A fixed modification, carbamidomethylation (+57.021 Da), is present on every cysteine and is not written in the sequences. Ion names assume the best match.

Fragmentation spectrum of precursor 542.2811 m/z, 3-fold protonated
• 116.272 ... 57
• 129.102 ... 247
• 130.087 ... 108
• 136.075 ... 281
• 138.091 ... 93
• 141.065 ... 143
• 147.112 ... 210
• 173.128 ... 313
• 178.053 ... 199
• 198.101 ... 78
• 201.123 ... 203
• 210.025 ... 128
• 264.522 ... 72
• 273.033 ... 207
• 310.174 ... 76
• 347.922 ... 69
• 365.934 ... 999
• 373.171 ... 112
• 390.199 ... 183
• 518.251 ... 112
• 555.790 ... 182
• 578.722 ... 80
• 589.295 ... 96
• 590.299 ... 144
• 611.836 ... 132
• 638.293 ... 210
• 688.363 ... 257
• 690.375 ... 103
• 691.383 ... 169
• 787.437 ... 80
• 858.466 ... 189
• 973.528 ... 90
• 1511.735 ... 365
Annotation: 147.112 y1 +K; 390.199 y3 +NE; 518.251 y4 +Q; 589.295 y5 +A; 688.363 y6 +V; 787.437 y7 +V; 858.466 y8 +A; 611.836 y11^2+ +LHN; 1511.735 y14 +SSD; 201.123 b2 +LS; 129.102 y1-H2O; 130.087 y1-NH3; 373.171 y3-NH3; 173.128 a2
First choice: LSSDLHNAVVAQNEK 99%
Modifications: none
Explained intensity: 44%
Bond coverage: 10 of 14
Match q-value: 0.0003
Measured neutral mass: 1623.821 Da

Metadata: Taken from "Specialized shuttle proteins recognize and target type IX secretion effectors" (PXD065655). Sample source (organism): Flavobacterium johnsoniae. Conditions of this sample: strain: CJ1827 (streptomycin-resistant derivative of ATCC 17061); material: cell lysate; medium: Casitone Yeast Extract (CYE); extract: anti-GFP co-immunoprecipitation after DSSO cross-linking. The peptides result from digestion with trypsin. Spectrometer: Q Exactive Plus. Fragment peaks have been charge-reduced to 1+ wherever their charge could be determined.